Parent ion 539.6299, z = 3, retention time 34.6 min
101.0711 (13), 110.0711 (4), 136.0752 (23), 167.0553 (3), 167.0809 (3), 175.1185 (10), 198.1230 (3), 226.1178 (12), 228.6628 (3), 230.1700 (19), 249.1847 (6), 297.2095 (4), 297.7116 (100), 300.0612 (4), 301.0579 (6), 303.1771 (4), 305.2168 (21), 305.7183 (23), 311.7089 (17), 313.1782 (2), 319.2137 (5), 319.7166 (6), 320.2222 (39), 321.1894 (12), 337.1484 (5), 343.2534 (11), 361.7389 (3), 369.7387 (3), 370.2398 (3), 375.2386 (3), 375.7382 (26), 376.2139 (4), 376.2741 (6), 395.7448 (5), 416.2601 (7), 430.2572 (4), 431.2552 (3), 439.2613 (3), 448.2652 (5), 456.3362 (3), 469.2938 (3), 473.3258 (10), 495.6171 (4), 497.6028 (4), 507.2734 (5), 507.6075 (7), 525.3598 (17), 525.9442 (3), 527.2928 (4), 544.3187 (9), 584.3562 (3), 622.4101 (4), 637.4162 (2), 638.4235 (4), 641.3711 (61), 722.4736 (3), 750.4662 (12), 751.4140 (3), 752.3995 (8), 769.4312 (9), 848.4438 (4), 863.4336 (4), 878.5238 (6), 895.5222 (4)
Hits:
#1 (tmt)-LLS(ph)PQQPQLQR (99%)
Modified residues: a TMT 6/10/11-plex tag on the N-terminus and phosphorylation on S3; Chemical formula: C65[13C]4H119N19[15N]O22P; Cleavages seen: 8 of 10; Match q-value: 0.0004; Organism: Danio rerio; Order not shown by the fragments: S3-Q5
Fragment assignments:
- 641.3711: y5
- 230.1700: tag ion
- 525.3598: b3-H3PO4
- 101.0711: imm Q
- 750.4662: b5-H3PO4
- 321.1894: y5 2+
- 343.2534: b1
- 175.1185: y1
- 769.4312: y6
- 544.3187: y4
- 752.3995: y6-NH3
- 416.2601: y3
- 878.5238: b6-H3PO4
- 622.4101: b4-H3PO4
- 527.2928: y4-NH3
- 303.1771: y2
- 848.4438: b5
- 456.3362: b2

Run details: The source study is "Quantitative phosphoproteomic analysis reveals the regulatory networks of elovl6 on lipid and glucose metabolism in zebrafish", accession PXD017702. Biological source: Danio rerio. The study asks how loss of the fatty acid elongase elovl6 rewires lipid and glucose metabolism in zebrafish liver. Livers of wild-type and elovl6 knockout fish (three fish pooled per sample, three samples per genotype) were analysed by transcriptomics, TMT proteomics and TMT phosphoproteomics. These runs are high-pH fractions of one TMT-labelled, phosphopeptide-enriched pool holding both genotypes. Conditions of this sample: material: liver; extract: IMAC phosphopeptide enrichment; tmt mix: wild type and elovl6 knockout livers. Digestion of the proteins employed trypsin. Tandem mass spectra were obtained on Q Exactive Plus by means of HCD fragmentation.